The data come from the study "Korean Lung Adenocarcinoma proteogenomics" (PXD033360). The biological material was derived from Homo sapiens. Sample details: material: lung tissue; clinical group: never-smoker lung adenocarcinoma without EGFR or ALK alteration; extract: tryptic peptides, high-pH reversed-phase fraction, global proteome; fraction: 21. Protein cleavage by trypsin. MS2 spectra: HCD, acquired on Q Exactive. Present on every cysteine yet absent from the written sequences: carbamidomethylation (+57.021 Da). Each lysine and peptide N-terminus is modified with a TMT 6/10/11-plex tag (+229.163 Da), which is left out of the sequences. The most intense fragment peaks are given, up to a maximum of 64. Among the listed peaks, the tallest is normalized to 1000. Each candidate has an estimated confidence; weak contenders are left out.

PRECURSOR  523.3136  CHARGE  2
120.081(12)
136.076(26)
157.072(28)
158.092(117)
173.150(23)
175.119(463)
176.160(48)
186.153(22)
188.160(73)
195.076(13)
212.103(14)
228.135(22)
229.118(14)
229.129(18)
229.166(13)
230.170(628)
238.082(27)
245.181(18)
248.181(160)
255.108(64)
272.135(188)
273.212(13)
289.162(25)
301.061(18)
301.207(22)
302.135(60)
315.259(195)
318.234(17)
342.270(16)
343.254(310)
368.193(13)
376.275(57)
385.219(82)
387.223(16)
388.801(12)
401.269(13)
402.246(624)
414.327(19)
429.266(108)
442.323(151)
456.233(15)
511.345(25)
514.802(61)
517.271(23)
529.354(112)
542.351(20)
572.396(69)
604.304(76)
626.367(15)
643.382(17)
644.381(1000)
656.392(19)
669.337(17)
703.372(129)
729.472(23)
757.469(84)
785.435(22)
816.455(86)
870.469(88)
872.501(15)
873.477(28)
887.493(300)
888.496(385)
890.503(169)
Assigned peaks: y1 +R 175.119, y2 +N 289.162, y3 +I 402.246, y4 +D 517.271, y5 +S 604.304, y6 +V 703.372, b1 +L 343.254, b2 +V 442.323, b3 +S 529.354, b4 +D 644.381, b5 +I 757.469, y1-NH3 158.092, y2-NH3 272.135, y3-NH3 385.219, b3-H2O 511.345, b4-H2O 626.367, a1 315.259, a2 414.327, a5 729.472, precursor-NH3++ 514.802, int(IN) 228.135, int(DI) 229.118, int(VSD) 302.135, tag ion 230.170
Leading candidate: LVSDINR
Probability: 99%
PTMs: only the fixed ones
Elemental formula: C42[13C]4H81N12[15N]O14
Error: -0.4 ppm
Share of listed intensity explained: 68%
Backbone bonds with an ion: 6 of 6
Organism: Homo sapiens
Precursor neutral mass: 1044.613 Da
Order not fixed by the main ion series: none
Likely co-fragmented peptide: AQLNELVNSHGR/3 at m/z 522.96, with b2 429.266, y4 456.233, b3 542.351, b4 656.392, b5 785.435